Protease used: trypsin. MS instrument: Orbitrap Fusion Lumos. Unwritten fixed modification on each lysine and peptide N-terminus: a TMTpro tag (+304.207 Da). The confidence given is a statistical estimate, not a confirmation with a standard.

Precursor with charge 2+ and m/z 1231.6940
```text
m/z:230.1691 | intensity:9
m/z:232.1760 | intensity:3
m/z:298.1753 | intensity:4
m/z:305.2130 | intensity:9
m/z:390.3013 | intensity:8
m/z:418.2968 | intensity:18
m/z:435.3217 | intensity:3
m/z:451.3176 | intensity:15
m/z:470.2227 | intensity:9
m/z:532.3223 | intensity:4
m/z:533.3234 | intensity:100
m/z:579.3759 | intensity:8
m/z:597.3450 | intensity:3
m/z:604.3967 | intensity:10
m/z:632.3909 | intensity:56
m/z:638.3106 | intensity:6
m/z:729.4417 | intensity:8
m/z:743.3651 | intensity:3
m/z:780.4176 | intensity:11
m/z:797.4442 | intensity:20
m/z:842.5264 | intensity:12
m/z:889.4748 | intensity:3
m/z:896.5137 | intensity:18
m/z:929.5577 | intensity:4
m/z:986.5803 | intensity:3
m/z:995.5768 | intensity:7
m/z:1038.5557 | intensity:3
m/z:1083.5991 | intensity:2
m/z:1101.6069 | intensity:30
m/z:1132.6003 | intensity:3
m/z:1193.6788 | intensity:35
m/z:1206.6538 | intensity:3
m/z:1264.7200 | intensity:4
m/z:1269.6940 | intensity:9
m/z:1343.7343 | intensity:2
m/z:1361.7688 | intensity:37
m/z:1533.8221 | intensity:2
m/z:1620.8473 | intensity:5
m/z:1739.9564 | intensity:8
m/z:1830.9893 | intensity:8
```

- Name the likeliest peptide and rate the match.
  {"LDVPISGDPAPTVVW[+31.9898]QK": "strong"}

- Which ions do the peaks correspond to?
  298.1753  internal PIS
305.2130  cleaved tag
390.3013  a1+
418.2968  b1+
451.3176  y1+
470.2227  internal PISGD
533.3234  b2+
579.3759  y2+
604.3967  a3+
632.3909  b3+
729.4417  b4+
743.3651  internal PTVVW[+31.9898]Q
780.4176  y3-NH3+
797.4442  y3+
842.5264  b5+
896.5137  y4+
929.5577  b6+
986.5803  b7+
995.5768  y5+
1083.5991  b8-H2O+
1101.6069  b8+
1193.6788  y7+
1264.7200  y8+
1269.6940  b10+
1361.7688  y9+
1533.8221  y11+
1620.8473  y12+
1830.9893  y14+

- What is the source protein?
  Myosin-binding protein C, cardiac-type (Mybpc3, O70468), residues 665 to 681.